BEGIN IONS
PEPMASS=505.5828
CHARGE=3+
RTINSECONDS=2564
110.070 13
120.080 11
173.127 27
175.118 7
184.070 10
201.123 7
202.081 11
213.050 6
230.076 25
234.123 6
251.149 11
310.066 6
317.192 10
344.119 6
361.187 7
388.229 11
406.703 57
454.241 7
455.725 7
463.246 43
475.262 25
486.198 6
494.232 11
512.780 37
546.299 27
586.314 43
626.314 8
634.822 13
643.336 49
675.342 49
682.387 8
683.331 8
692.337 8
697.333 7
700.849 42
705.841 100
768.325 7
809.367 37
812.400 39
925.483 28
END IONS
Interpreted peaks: 175.118 = y1 +R, 317.192 = y3 +AA, 388.229 = y4 +A, 475.262 = y5 +S, 546.299 = y6 +A, 675.342 = y7 +E, 812.400 = y8 +H, 406.703 = y8++, 925.483 = y9 +L, 463.246 = y9++, 512.780 = y10++ +V, 586.314 = y11++ +F, 643.336 = y12++ +N, 700.849 = y13++ +D, 230.076 = b2 +ND, 344.119 = b3 +N, 454.241 = y9-H2O++, 634.822 = y12-NH3++, 692.337 = y13-NH3++, 213.050 = b2-NH3, 202.081 = a2, 251.149 = internal LH, 361.187 = internal NFV, 110.070 = H immonium, 120.080 = F immonium
Matches:
- NDNFVLHEASAAAR, 0.99
Elemental formula: C64H99N21O22
Mass error: -0.5 ppm
Explained intensity: 70%
Bond coverage: 12 of 13
Protein match: BY PROTMAP: gi|472583398|gb|EMS21041.1| biotin-[acetyl-CoA-carboxylase] ligase [Rhodosporidium toruloides NP11] gi|647401696|emb|CDR48051.1| RHTO0S16e00188g1_1 [Rhodosporidium toruloides] (FGENESH: predicted gene_9.114, A0A0K3CJR9)
Position in protein: 307-320

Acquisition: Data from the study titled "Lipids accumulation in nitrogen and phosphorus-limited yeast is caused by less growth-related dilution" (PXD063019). The study's record names Yarrowia lipolytica and Rhodotorula toruloides. Protein digestion was performed with trypsin. Fragmentation technique: HCD.